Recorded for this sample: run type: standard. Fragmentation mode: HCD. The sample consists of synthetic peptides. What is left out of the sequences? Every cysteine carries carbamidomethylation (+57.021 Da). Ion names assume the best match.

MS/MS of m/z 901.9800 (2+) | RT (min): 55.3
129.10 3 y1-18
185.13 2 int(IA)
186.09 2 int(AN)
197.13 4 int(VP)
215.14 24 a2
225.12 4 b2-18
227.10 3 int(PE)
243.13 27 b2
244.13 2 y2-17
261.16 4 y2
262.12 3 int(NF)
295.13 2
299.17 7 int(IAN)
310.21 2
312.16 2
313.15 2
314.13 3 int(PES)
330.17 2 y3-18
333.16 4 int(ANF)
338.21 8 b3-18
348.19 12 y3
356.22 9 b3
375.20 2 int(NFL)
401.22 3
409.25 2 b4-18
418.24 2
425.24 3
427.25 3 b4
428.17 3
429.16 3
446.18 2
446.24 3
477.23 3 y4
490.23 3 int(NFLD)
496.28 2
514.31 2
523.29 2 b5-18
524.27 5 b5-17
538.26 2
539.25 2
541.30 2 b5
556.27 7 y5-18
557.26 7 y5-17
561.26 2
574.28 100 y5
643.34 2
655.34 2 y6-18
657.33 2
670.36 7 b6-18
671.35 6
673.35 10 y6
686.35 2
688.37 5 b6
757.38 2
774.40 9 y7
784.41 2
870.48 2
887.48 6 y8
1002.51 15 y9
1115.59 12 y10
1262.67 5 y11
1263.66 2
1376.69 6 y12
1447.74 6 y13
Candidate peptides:
1. EIIANFLDLTVPESNK - 99%
Modified residues: none; Molecular formula: C81H131N19O27; Matched intensity: 86%; Bond coverage: 13 of 15; Precursor neutral mass: 1801.945 Da; Stretches of unproven order: E1-I2, N15-K16